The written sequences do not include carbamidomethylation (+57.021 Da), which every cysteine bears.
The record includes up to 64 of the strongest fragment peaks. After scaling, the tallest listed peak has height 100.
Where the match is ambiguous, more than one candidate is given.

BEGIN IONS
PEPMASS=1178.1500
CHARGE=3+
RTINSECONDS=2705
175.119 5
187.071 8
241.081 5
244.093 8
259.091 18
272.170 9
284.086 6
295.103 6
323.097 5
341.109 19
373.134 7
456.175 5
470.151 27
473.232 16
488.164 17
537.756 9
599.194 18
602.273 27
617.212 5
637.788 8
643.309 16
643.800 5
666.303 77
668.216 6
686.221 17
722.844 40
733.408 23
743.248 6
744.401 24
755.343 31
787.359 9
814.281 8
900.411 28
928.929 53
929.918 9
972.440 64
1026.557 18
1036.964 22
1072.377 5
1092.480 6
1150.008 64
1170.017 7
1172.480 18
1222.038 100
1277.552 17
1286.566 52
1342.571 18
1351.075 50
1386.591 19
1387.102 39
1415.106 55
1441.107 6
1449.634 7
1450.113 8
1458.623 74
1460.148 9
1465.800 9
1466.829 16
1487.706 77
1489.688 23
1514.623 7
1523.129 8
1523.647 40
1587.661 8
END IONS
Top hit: EDGGEESGAEESGPEESGPEELGAEEEMEAGRPR (confidence 99%)
Chemical formula: C139H214N40O66S
Monoisotopic mass: 3531.4340 Da
Matched intensity: 77%
Taxon: Homo sapiens
Residues whose order the peaks leave open: E1-G4, S12-G13, P14-E15, P19-E20, E27-R32
Assigned peaks:
175.119 y1
187.071 GE internal
241.081 EE-H2O internal
244.093 GGE internal
259.091 EE internal
272.170 y2
284.086 b3-H2O
341.109 b4-H2O
373.134 GGEE internal
470.151 b5-H2O
473.232 y8 2+
488.164 b5
537.756 y9 2+
599.194 b6-H2O
602.273 y10 2+
617.212 b6
637.788 y11 2+
666.303 y12 2+
686.221 b7-H2O
722.844 y13 2+
743.248 b8-H2O
787.359 y14 2+
814.281 b9-H2O
900.411 y16 2+
928.929 y17 2+
972.440 y18 2+
1036.964 y19 2+
1072.377 b11-H2O
1092.480 y20-H2O 2+
1150.008 y21 2+
1170.017 y22-NH3 2+
1172.480 prec-NH3 3+
1222.038 y23 2+
1277.552 y24-H2O 2+
1286.566 y24 2+
1342.571 y25-NH3 2+
1351.075 y25 2+
1386.591 y26 2+
1387.102 y26 2+ iso1
1415.106 y27 2+
1449.634 y28-H2O 2+
1450.113 y28-NH3 2+
1458.623 y28 2+
1514.623 y29-NH3 2+
1523.129 y29 2+
1587.661 y30 2+

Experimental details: Sample source (organism): Homo sapiens. Precursor fragmentation: HCD.